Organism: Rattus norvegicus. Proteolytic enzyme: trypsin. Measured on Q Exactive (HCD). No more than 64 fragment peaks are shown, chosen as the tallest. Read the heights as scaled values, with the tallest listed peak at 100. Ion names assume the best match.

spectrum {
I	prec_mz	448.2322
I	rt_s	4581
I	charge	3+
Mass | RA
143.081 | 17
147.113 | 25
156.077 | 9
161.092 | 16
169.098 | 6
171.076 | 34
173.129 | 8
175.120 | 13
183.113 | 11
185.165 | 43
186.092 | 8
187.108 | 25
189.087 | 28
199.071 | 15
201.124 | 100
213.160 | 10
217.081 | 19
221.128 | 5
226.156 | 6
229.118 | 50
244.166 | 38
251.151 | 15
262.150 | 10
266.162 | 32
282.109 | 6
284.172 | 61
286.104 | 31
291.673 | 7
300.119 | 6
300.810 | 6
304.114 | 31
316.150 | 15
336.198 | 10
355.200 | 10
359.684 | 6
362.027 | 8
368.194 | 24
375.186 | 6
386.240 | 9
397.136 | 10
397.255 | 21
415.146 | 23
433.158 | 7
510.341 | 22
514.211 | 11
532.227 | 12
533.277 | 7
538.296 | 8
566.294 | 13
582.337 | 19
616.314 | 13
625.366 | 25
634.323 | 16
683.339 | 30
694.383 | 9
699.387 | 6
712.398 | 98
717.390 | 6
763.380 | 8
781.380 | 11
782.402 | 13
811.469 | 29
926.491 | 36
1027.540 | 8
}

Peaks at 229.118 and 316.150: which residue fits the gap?
The step is 87.032; serine (S) has residue mass 87.032 and matches it.

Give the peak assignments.
y1	147.113
int(ST-28)	161.092
int(VS-18)	169.098
int(ST-18)	171.076
int(VS)	187.108
int(ST)	189.087
int(ES-18)	199.071
a2	201.124
int(ES)	217.081
b2	229.118
int(LH)	251.151
y2-18	266.162
y2	284.172
int(STD-18)	286.104
int(STD)	304.114
b3	316.150
y3	397.255
int(ESTD)	433.158
y4	510.341
b5-18	514.211
b5	532.227
y5	625.366
y6-18	694.383
y6	712.398
y7	811.469
y8	926.491
y9	1027.540

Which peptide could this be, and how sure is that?
VESTDVSDLLHK 99%

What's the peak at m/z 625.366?
You are looking at y5 at m/z 625.366, which corresponds to the last 5 residues (DLLHK), charge 1+.

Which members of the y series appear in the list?
y1, y2, y3, y4, y5, y6, y7, y8 and y9.

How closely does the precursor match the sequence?
The error is -2.1 ppm, given a calculated m/z of 448.2331.